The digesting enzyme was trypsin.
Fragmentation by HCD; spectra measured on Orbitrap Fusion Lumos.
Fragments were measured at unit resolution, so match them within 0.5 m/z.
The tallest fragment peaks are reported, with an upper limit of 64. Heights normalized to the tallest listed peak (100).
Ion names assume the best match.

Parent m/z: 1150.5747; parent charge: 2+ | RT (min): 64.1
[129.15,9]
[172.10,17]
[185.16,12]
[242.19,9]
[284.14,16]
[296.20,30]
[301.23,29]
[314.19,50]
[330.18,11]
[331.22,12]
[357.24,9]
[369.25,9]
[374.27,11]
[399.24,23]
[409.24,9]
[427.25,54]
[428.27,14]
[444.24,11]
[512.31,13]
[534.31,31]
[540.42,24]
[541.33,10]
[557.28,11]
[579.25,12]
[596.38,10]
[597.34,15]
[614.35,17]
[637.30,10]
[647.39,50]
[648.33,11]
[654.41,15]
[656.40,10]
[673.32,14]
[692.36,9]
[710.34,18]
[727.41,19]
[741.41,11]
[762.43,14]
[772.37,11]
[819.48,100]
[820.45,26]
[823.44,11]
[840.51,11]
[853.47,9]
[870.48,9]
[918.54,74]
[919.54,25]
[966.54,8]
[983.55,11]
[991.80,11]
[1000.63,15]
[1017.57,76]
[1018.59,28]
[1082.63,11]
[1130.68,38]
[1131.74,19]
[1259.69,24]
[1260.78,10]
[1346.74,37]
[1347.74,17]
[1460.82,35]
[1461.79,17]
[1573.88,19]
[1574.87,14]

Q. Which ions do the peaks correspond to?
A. 374.27 -> y3 +QVK | 534.31 -> y4 +C[Carbamidomethyl] | 647.39 -> y5 +L | 762.43 -> y6 +D | 819.48 -> y7 +G | 918.54 -> y8 +V | 1017.57 -> y9 +V | 1130.68 -> y10 +I | 1259.69 -> y11 +E | 1346.74 -> y12 +S | 1460.82 -> y13 +N | 1573.88 -> y14 +L | 172.10 -> b2 +NG | 301.23 -> b3 +E | 614.35 -> b6 +PSE | 727.41 -> b7 +I | 840.51 -> b8 +L | 129.15 -> y1-H2O | 357.24 -> y3-NH3 | 284.14 -> b3-NH3 | 596.38 -> b6-H2O | 597.34 -> b6-NH3 | 710.34 -> b7-NH3 | 823.44 -> b8-NH3 | 1000.63 -> y18(2+) or y9-NH3 | 648.33 -> y5 iso1 | 820.45 -> y7 iso1 | 919.54 -> y8 iso1 | 1018.59 -> y9 iso1 | 1131.74 -> y10 iso1 | 1260.78 -> y11 iso1 | 1347.74 -> y12 iso1 | 1461.79 -> y13 iso1 | 1574.87 -> y14 iso1

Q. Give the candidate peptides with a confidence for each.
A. NGEPSEILNSEIVVGDLC[Carbamidomethyl]QVK
Match probability: 0.99

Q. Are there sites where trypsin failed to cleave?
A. No.

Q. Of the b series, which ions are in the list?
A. b2, b3, b6, b7 and b8.

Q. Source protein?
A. Calcium-transporting ATPase (A0A913YNT4), residues 187 to 207 (other genes whose proteins hold it: 2).